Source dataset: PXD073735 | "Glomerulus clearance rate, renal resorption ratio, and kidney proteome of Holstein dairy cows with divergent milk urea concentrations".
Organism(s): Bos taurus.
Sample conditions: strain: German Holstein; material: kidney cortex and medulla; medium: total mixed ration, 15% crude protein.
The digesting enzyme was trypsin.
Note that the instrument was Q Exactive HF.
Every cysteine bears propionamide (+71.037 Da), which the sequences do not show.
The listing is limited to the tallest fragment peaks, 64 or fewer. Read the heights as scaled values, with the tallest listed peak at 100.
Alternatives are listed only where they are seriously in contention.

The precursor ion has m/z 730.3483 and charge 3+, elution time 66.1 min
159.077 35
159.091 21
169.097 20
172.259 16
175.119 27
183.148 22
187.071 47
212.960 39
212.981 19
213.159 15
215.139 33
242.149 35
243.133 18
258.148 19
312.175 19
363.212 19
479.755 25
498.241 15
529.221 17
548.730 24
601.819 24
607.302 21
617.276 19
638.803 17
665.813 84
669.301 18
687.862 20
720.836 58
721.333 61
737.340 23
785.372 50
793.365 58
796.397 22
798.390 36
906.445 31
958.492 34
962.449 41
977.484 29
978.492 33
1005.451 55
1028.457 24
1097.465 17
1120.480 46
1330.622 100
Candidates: {"GESSTGVLQPLDGYGELCHR": "90%"}
PTMs: only the fixed ones
Elemental formula: C92H145N27O33S
Theoretical neutral mass: 2188.0219 Da
Precursor error: +0.5 ppm
Intensity explained: 51%
Protein's organism: Bos taurus
Precursor neutral mass: 2188.023 Da
Cleavage: one end was not made by the enzyme
Residues the ladder does not order: G1-E2, S3-Q9, P10-L11, G13-Y14, G15-C18
Fragment ions: a2 at 159.077, y1 at 175.119, b2 at 187.071, VL internal at 213.159, EL-CO internal at 215.139, LQ internal at 242.149, EL internal at 243.133, y2 at 312.175, y11 2+ at 665.813, y12-H2O 2+ at 720.836, y12-NH3 2+ at 721.333, y6 at 785.372, y16-NH3 2+ at 906.445, y8 at 1005.451, y9 at 1120.480, y11 at 1330.622